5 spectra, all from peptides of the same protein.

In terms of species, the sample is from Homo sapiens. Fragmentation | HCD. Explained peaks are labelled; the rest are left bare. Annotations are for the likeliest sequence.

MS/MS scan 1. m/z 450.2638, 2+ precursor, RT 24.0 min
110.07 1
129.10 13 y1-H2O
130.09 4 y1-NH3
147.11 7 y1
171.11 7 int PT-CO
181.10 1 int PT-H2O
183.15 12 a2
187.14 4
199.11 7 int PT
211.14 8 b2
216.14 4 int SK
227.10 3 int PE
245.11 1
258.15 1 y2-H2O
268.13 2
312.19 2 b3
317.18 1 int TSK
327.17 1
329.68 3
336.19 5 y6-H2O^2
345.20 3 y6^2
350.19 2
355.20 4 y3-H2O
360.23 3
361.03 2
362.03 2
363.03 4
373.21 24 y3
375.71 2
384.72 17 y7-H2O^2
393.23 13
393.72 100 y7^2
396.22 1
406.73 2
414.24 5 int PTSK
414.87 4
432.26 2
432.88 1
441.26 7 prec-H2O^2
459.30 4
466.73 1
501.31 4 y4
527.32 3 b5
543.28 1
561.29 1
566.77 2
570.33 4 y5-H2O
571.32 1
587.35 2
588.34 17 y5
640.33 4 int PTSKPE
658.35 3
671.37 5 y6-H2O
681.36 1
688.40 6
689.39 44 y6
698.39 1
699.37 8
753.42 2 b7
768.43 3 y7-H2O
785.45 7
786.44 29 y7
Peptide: LPTSKPEK, near certain

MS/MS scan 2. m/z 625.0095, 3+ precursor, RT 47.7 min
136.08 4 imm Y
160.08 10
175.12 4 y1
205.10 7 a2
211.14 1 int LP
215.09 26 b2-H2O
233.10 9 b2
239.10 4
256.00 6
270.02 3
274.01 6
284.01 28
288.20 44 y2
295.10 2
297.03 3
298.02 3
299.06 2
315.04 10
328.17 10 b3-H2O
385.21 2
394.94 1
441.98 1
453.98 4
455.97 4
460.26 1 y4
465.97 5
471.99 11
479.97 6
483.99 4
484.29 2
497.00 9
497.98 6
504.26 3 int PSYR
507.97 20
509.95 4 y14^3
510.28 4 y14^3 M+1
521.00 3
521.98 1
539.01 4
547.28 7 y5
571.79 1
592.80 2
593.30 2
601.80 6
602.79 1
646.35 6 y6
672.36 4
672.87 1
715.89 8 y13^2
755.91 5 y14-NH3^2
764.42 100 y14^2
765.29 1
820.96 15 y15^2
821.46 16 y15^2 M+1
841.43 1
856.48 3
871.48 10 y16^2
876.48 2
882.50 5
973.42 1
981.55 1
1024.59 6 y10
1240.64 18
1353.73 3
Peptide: MTLPSYRPAPLVSGDLR, near certain

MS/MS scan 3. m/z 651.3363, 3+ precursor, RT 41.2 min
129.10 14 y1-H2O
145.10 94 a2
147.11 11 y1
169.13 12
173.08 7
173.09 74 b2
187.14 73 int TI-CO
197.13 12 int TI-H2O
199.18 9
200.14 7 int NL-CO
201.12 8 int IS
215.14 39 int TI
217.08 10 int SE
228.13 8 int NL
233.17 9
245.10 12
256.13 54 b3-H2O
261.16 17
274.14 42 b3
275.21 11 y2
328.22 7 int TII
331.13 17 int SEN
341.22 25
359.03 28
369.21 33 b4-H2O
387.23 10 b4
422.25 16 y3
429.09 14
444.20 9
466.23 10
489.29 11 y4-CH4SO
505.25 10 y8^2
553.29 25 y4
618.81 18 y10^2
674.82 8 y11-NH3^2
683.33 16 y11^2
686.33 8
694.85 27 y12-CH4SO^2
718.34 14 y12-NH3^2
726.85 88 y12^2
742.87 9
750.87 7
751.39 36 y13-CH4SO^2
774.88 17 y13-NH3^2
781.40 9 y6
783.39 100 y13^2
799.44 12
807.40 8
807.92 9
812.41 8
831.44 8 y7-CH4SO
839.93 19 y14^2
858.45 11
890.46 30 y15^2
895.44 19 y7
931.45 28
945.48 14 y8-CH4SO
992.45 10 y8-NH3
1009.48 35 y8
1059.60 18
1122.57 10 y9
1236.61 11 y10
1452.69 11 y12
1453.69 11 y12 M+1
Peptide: TATIISENLNNEVMM[+15.9949]KK, very likely

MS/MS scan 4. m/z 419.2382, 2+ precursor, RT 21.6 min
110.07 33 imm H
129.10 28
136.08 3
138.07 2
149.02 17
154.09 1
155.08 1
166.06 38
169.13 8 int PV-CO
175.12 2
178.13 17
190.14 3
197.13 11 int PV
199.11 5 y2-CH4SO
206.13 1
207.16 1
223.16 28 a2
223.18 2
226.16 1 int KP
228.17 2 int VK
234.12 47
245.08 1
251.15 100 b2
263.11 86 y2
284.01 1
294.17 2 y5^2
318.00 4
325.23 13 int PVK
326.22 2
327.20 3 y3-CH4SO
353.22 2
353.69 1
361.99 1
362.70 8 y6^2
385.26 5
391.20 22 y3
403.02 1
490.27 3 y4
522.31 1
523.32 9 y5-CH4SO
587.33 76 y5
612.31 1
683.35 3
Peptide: LHPVKPM[+15.9949], near certain

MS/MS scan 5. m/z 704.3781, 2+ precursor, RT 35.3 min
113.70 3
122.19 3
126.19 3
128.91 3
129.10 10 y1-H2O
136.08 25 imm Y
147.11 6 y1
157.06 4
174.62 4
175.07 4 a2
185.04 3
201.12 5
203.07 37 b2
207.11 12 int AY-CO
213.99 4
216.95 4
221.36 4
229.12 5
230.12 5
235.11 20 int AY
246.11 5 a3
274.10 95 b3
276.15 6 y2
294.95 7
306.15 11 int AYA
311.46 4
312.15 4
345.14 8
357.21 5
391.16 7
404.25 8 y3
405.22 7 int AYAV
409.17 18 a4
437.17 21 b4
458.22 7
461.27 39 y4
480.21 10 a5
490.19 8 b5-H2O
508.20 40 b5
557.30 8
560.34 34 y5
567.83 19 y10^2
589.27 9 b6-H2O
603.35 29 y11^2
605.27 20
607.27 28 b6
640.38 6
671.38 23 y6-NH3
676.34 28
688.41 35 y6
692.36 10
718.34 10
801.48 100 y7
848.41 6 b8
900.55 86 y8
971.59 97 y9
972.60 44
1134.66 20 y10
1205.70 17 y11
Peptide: SDAYAVIQVGKEK, near certain

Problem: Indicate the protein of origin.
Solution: Rab11 family-interacting protein 1 (RAB11FIP1, Q6WKZ4).

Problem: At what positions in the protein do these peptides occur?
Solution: SDAYAVIQVGKEK (39-51), LPTSKPEK (238-245), MTLPSYRPAPLVSGDLR (393-409), LHPVKPM (1176-1182), TATIISENLNNEVMMKK (1196-1212).

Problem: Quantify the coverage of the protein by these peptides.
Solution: Covered: 62 of 1283 residues = 5%.